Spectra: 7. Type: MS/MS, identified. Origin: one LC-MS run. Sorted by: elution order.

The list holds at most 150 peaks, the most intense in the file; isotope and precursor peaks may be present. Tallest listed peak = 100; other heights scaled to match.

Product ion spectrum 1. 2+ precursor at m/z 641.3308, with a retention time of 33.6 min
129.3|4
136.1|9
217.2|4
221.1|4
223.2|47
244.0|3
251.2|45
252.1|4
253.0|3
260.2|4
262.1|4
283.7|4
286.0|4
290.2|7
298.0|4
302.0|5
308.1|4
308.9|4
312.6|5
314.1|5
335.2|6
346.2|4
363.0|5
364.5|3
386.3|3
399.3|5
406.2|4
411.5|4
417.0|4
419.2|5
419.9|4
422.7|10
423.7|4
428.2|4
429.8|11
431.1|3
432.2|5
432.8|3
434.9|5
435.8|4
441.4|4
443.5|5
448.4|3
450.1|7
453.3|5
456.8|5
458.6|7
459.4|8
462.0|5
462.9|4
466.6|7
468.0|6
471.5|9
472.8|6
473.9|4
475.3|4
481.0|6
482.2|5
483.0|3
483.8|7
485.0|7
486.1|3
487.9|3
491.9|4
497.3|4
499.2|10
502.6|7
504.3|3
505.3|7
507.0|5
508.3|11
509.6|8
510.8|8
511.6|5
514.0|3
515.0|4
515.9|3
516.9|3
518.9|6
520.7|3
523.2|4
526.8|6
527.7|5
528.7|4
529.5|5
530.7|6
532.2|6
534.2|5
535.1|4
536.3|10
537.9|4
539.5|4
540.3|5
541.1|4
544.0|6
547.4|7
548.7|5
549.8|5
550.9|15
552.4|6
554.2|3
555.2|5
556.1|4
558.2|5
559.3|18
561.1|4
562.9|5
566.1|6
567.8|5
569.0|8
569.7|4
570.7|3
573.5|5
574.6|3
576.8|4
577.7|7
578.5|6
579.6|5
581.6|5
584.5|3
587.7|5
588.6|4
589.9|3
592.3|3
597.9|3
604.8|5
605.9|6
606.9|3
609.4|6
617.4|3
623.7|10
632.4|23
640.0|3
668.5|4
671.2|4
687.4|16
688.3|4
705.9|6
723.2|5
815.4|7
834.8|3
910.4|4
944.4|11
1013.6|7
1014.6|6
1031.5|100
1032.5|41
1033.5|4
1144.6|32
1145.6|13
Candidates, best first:
- HLSEQQPVTSR [0.99]
Modified residues: none | Chemical formula: C53H88N18O19 | Mass error: -0.2 ppm | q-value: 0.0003
Fragment ions:
a2: 223.2
b2: 251.2
y2: 262.1
y5: 559.3
p-H2O 2+: 632.4
y6: 687.4
y6 M+1: 688.3
b6: 723.2
y7: 815.4
y8: 944.4
y9: 1031.5
y9 M+1: 1032.5
y10: 1144.6
y10 M+1: 1145.6

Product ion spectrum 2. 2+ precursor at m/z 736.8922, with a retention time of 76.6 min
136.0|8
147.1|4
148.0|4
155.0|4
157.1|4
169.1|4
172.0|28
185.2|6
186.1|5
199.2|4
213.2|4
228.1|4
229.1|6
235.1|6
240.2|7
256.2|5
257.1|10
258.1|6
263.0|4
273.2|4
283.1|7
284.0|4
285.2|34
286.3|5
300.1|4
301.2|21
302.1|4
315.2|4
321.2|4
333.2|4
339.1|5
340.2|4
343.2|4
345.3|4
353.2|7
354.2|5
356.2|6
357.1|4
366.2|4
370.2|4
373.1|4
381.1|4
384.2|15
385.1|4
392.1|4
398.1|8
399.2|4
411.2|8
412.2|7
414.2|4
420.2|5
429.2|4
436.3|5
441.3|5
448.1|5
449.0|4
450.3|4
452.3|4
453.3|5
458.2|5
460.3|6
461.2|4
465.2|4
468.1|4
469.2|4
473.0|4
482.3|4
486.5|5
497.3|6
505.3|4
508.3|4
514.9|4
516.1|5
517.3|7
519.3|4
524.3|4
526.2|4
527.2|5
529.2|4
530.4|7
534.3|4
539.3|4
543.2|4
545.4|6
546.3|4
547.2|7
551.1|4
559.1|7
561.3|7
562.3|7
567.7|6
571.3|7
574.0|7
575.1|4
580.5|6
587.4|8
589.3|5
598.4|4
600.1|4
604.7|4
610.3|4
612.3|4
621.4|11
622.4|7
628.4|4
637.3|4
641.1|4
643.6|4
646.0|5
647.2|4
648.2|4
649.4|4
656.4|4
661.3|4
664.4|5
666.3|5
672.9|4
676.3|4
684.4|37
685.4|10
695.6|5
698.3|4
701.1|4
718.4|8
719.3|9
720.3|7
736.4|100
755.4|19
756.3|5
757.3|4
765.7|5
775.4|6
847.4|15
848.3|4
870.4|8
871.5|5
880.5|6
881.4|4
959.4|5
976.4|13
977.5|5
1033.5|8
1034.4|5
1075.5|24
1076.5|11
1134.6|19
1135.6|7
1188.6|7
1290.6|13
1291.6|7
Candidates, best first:
- GNLIVEYPGTQPGK [0.99]
Modified residues: none | Chemical formula: C66H105N17O21 | Mass error: +1.9 ppm | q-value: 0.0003 | Species: Solanum lycopersicum
Fragment ions:
Imm-Y: 136.0
y1: 147.1
b2-NH3: 155.0
b2: 172.0
a3: 257.1
y3-H2O: 283.1
b3: 285.2
y3: 301.2
a4: 370.2
b4-NH3: 381.1
b4: 398.1
y4: 429.2
b5: 497.3
y5: 530.4
y6: 587.4
y7: 684.4
y7 M+1: 685.4
y8: 847.4
y8 M+1: 848.3
y9: 976.4
y9 M+1: 977.5
y10: 1075.5
y10 M+1: 1076.5
y11: 1188.6

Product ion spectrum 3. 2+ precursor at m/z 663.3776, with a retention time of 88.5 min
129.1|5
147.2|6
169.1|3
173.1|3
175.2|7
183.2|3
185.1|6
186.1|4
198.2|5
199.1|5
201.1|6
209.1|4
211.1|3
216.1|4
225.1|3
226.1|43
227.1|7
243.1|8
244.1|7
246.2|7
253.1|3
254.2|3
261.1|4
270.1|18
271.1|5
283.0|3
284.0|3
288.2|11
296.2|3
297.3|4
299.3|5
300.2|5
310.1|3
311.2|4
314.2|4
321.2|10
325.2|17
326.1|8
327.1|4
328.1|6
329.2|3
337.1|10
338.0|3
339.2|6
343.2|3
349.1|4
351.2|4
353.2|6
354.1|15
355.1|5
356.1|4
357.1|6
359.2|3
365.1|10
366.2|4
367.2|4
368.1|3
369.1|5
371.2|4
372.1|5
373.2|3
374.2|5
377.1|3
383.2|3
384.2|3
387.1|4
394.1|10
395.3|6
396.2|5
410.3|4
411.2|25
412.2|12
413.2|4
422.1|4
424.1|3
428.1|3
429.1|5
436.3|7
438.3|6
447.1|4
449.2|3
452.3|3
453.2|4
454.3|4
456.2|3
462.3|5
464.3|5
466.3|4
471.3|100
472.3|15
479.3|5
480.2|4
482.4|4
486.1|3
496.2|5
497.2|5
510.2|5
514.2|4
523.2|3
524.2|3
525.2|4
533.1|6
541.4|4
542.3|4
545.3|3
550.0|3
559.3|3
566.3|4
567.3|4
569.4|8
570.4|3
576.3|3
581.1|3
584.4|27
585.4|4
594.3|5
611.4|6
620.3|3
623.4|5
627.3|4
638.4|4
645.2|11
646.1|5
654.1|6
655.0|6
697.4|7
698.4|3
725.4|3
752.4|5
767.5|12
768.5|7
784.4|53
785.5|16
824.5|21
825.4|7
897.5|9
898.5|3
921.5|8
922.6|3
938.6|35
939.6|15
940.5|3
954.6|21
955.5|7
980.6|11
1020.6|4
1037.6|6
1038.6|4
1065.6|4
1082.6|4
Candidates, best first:
- ENQGISILPQVK [0.99]
Modified residues: none | Chemical formula: C58H100N16O19 | Mass error: +4.2 ppm | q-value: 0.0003
Fragment ions:
y1: 147.2
a2: 216.1
b2-H2O: 226.1
y2: 246.2
b3-H2O: 354.1
b3: 372.1
y3: 374.2
b4-H2O: 411.2
b4: 429.1
y4: 471.3
y4 M+1: 472.3
a5: 514.2
b5-NH3: 525.2
y5: 584.4
y5 M+1: 585.4
y6: 697.4
y6 M+1: 698.4
y7-NH3: 767.5
y7-NH3 M+1: 768.5
y7: 784.4
y7 M+1: 785.5
y8: 897.5
y8 M+1: 898.5
y9: 954.6
y9 M+1: 955.5

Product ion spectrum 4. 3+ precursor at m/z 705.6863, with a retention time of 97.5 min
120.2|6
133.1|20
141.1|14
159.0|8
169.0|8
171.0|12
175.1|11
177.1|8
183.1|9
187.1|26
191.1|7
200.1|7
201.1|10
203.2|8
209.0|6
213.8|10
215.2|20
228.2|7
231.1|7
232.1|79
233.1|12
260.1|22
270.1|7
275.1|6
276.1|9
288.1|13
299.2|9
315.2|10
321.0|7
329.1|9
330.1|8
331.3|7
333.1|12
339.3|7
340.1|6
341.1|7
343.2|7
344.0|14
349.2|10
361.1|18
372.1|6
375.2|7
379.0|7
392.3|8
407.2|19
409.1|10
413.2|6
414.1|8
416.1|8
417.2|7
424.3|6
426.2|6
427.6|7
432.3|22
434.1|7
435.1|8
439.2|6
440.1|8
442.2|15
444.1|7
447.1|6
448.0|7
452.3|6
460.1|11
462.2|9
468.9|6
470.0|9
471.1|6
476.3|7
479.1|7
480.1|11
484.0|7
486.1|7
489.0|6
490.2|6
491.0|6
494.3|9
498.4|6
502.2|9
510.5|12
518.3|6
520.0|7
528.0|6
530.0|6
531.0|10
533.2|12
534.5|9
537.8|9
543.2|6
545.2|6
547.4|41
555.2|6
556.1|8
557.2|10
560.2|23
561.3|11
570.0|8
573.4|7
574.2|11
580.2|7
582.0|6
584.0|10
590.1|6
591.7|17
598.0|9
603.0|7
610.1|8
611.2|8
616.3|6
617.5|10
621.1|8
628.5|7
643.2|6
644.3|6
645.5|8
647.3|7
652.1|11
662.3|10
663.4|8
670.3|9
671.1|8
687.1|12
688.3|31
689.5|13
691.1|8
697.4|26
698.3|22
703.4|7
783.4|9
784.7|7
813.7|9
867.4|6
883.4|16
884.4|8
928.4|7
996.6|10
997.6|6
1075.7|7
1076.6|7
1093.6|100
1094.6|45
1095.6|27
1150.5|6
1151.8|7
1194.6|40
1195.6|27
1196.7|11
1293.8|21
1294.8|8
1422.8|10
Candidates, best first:
- C(cam)VTEGFQVTPLWHQGSIR [0.99]
Modified residues: carbamidomethylation on C1 | Chemical formula: C94H143N27O27S | Mass error: +0.2 ppm | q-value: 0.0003 | Species: Solanum lycopersicum
Fragment ions:
Imm-F: 120.2
a1: 133.1
Imm-W: 159.0
y1: 175.1
a2: 232.1
b2: 260.1
y2: 288.1
a3: 333.1
y6 2+: 349.2
b3: 361.1
y3: 375.2
y4: 432.3
y7 2+: 442.2
a4: 462.2
b4: 490.2
y9 2+: 547.4
y5 or b10 2+: 560.2
y10 2+: 598.0
y11 2+: 647.3
y6: 697.4
y14 2+: 813.7
y7: 883.4
y7 M+1: 884.4
y16 2+: 928.4
y8: 996.6
y8 M+1: 997.6
y9: 1093.6
y9 M+1: 1094.6
y10: 1194.6
y10 M+1: 1195.6
y11: 1293.8
y11 M+1: 1294.8

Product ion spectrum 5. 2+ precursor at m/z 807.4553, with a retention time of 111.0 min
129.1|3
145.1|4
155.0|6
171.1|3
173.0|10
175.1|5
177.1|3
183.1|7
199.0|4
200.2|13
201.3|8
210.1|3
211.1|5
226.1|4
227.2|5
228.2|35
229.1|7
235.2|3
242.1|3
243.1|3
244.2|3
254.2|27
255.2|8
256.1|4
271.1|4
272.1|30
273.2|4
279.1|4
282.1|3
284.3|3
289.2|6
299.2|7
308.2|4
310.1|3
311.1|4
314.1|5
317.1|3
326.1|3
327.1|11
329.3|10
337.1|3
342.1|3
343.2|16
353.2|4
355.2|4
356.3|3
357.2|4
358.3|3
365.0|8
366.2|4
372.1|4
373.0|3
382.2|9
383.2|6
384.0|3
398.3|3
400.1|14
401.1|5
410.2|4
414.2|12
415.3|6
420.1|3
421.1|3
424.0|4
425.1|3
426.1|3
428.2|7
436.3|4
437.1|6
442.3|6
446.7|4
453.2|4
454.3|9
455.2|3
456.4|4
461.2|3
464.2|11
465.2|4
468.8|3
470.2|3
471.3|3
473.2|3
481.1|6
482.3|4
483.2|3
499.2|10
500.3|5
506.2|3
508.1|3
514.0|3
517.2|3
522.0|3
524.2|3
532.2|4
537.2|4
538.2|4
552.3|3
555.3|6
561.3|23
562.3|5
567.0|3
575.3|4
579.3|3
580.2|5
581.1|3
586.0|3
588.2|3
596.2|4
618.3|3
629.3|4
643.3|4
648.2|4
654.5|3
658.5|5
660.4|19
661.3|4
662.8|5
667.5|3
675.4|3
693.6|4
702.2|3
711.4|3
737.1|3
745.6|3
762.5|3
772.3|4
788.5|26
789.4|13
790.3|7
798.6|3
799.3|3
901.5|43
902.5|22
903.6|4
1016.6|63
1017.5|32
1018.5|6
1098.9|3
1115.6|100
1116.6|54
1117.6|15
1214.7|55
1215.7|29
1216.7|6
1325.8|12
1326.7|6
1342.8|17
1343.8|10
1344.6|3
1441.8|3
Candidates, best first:
- ATVQVVDLQVFAAPR [0.99]
Modified residues: none | Chemical formula: C73H120N20O21 | Mass error: +1.5 ppm | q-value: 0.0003
Fragment ions:
a2: 145.1
b2-H2O: 155.0
b2: 173.0
y1: 175.1
a3: 244.2
b3-H2O or y2-H2O: 254.2
y2 or b3: 272.1
y3: 343.2
b4-H2O: 382.2
b4: 400.1
b4 M+1: 401.1
y4: 414.2
b5: 499.2
y5: 561.3
y5 M+1: 562.3
y6: 660.4
y6 M+1: 661.3
y7: 788.5
y7 M+1: 789.4
y8: 901.5
y8 M+1: 902.5
y9: 1016.6
y9 M+1: 1017.5
y10: 1115.6
y10 M+1: 1116.6
y11: 1214.7
y11 M+1: 1215.7
b13-NH3 or y12-NH3: 1325.8
y12: 1342.8
y12 M+1: 1343.8
y13: 1441.8

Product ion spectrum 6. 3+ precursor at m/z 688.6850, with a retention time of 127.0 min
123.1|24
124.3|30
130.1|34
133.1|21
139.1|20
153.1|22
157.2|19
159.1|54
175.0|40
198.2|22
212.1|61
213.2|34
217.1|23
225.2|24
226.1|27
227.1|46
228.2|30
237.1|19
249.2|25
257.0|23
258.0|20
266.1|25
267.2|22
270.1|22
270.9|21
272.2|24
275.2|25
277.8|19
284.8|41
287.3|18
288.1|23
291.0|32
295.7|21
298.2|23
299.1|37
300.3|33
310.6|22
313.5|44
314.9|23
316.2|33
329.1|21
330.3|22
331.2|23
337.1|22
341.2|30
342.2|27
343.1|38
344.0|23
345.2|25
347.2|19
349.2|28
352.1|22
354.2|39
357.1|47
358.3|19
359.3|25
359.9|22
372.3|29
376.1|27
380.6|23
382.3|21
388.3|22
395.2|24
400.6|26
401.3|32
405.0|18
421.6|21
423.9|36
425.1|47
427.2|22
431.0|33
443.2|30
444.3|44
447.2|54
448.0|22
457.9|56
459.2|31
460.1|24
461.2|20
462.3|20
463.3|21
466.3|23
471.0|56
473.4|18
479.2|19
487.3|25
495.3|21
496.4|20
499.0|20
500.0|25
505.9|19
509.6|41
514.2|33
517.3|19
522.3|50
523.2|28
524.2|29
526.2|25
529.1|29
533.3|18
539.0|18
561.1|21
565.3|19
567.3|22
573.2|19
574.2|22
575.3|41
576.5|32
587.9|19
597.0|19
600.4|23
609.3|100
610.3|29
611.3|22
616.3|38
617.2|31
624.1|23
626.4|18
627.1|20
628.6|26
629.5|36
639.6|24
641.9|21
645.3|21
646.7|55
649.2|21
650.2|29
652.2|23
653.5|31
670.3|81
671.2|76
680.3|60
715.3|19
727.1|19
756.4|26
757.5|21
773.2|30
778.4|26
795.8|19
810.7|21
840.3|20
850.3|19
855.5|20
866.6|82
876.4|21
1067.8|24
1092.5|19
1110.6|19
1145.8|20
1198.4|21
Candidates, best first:
- LNTDLQAVVDEWASSLFR [0.90]
Modified residues: none | Chemical formula: C92H142N24O30 | Mass error: +0.4 ppm | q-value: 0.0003 | Species: Solanum lycopersicum
Fragment ions:
Imm-W: 159.1
y1: 175.0
b3: 329.1
b4-NH3: 427.2
b4: 444.3
y4: 522.3
y5: 609.3
y5 M+1: 610.3
y6: 680.3
b7: 756.4
b8: 855.5
y7: 866.6

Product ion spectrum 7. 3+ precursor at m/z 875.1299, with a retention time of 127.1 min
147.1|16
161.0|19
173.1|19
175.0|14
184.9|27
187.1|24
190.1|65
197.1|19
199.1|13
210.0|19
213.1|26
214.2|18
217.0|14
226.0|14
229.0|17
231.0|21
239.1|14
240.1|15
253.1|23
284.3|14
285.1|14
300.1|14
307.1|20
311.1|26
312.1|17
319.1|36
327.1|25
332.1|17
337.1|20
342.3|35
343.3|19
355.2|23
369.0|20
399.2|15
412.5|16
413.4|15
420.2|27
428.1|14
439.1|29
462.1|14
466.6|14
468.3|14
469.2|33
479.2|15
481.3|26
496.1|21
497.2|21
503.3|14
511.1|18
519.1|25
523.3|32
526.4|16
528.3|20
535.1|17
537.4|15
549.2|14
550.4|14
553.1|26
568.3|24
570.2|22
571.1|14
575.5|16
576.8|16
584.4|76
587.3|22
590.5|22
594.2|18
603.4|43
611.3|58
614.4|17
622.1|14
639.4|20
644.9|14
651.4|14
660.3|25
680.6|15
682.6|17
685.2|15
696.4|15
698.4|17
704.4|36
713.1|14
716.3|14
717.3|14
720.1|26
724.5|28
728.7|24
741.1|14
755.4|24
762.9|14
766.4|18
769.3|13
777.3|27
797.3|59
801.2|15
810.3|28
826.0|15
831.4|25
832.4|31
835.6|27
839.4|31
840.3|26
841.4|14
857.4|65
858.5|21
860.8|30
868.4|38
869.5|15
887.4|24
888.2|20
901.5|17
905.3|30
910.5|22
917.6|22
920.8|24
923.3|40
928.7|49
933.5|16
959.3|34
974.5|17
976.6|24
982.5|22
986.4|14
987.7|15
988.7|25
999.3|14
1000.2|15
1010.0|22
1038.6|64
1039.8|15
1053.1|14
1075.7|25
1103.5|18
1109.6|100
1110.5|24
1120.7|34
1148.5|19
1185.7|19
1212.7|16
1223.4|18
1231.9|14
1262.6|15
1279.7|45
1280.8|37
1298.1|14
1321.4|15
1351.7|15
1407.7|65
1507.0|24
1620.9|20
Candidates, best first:
- (ac)-M(ox)ETEENIVIVGAGIAGLATSLALHR [0.99]
Modified residues: acetylation on the N-terminus and oxidation on M1 | Chemical formula: C113H191N31O38S | Mass error: -0.3 ppm | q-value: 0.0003 | Species: Solanum lycopersicum
Fragment ions:
y1: 175.0
b1: 190.1
y2: 312.1
b2: 319.1
y4-NH3: 479.2
b4: 549.2
y6: 696.4
y15 2+: 704.4
y7: 797.3
y17 2+: 810.3
y8: 868.4
y8 M+1: 869.5
b7: 905.3
y10: 1038.6
y10 M+1: 1039.8
y11: 1109.6
y11 M+1: 1110.5
y13: 1279.7
y13 M+1: 1280.8
y15: 1407.7

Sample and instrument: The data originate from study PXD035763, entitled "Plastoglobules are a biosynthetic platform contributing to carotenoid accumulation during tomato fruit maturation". The sample material stems from Solanum lycopersicum. The sample: strain: Micro-Tom; material: fruit plastoglobules. Digest: trypsin. Acquired on Orbitrap Exploris 480. Fragment m/z values are accurate only to about 0.5.